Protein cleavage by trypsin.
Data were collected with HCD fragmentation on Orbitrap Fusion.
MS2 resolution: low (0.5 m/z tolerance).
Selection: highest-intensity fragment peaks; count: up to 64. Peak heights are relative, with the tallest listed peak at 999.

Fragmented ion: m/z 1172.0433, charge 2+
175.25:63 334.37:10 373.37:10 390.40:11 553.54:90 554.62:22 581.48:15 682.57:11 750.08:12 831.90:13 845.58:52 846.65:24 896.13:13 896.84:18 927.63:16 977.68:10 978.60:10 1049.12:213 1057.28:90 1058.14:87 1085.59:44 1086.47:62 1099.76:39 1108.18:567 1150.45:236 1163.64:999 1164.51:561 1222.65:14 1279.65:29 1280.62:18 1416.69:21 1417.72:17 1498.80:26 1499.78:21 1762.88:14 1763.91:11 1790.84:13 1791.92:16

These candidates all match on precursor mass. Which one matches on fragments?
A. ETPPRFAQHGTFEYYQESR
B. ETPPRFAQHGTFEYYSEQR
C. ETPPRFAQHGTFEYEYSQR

Candidate C, ETPPRFAQHGTFEYEYSQR.

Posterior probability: 0.99
Fragment ions: 175.25 [y1], 390.40 [y3], 845.58 [y6], 1279.65 [y10], 1416.69 [y11], 1057.28 [y17++], 581.48 [b5], 927.63 [b8], 1498.80 [b13], 553.54 [y4 or a5], 846.65 [y6 isotope], 1280.62 [y10 isotope], 1417.72 [y11 isotope], 1499.78 [b13 isotope]